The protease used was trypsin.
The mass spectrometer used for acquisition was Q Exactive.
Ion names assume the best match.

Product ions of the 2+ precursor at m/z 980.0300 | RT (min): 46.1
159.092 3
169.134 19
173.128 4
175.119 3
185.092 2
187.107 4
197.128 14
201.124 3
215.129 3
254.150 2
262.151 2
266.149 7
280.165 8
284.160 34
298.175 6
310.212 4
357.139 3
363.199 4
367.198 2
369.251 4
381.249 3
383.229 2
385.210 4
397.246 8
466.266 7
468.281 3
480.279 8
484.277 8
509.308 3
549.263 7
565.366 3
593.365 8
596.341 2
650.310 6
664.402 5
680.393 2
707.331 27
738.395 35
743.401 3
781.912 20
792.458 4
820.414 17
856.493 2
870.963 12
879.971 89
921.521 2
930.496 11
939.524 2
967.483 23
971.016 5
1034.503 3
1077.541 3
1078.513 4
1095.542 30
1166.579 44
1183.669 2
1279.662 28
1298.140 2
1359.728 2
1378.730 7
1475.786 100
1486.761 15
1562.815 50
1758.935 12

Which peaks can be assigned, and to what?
{"175.119": "y1 +R", "262.151": "y2 +S", "363.199": "y3 +T", "549.263": "y5 +GE", "650.310": "y6 +T", "707.331": "y7 +G", "820.414": "y8 +L", "967.483": "y9 +F", "1095.542": "y10 +Q", "1166.579": "y11 +A", "1279.662": "y12 +L", "1378.730": "y13 +V", "1475.786": "y14 +P", "738.395": "y14 2+", "1562.815": "y15 +S", "781.912": "y15 2+", "1758.935": "y17 +PV", "879.971": "y17 2+", "930.496": "y18 2+ +T", "201.124": "b2 +VT", "298.175": "b3 +P", "397.246": "b4 +V", "484.277": "b5 +S", "680.393": "b7 +PV", "1077.541": "y10-H2O", "1078.513": "y10-NH3", "870.963": "y17-H2O 2+", "280.165": "b3-H2O", "466.266": "b5-H2O", "173.128": "a2", "369.251": "a4", "971.016": "p-H2O 2+", "169.134": "internal PV-CO", "185.092": "internal SP", "187.107": "internal VS", "197.128": "internal PV", "266.149": "internal PVS-H2O", "284.160": "internal PVS", "310.212": "internal PVL", "381.249": "internal PVLA", "383.229": "internal VSPV", "385.210": "internal TPVS", "480.279": "internal PVSPV", "509.308": "internal PVLAQ", "593.365": "internal PVSPVL"}

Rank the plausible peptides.
* VTPVSPVLAQFLGTGETSR: 99%